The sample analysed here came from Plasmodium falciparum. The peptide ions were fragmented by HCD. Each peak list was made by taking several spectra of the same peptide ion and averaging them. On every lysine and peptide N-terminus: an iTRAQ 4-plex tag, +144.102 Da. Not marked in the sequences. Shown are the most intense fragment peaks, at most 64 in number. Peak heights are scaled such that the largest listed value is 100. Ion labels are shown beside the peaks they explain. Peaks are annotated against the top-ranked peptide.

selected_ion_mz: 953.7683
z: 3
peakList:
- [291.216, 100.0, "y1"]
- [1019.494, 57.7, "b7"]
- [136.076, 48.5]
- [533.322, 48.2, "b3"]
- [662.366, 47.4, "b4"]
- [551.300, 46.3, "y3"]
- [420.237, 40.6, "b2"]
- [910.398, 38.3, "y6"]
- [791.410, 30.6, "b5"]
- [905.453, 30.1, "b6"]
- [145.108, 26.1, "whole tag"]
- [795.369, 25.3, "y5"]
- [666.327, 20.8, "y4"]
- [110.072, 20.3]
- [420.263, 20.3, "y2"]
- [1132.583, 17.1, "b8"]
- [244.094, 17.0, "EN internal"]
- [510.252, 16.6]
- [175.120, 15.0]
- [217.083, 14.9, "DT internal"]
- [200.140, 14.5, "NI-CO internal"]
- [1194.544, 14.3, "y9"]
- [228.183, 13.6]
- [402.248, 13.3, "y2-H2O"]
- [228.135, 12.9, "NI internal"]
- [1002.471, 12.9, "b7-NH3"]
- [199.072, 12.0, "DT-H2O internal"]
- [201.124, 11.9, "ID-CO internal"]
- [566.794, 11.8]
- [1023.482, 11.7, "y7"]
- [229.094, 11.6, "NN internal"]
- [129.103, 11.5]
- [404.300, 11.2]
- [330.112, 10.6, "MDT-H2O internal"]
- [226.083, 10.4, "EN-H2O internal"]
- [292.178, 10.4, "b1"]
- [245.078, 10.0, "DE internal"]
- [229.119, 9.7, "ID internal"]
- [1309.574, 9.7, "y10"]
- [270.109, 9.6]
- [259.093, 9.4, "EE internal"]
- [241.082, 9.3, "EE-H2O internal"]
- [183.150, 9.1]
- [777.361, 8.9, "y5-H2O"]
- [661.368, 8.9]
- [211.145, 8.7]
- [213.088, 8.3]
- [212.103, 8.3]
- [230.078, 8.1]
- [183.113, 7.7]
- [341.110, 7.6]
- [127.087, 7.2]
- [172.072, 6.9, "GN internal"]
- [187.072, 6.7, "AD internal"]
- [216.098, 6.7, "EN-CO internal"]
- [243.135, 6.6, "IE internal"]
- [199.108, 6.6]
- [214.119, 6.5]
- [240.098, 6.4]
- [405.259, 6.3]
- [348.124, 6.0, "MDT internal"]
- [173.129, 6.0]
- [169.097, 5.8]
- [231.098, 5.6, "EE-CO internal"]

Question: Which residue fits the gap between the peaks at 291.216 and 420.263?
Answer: The gap is 129.047, which matches glutamate (E), residue mass 129.043.

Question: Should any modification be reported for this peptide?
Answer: None.

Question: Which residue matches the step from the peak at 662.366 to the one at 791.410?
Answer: Gap: 129.044 | Match: glutamate (E) | Residue mass: 129.043

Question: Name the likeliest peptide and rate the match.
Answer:
1) FQIEENNIMDTADGNIDEDMEK | confident, 99%

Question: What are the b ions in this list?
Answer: b1, b2, b3, b4, b5, b6, b7 and b8.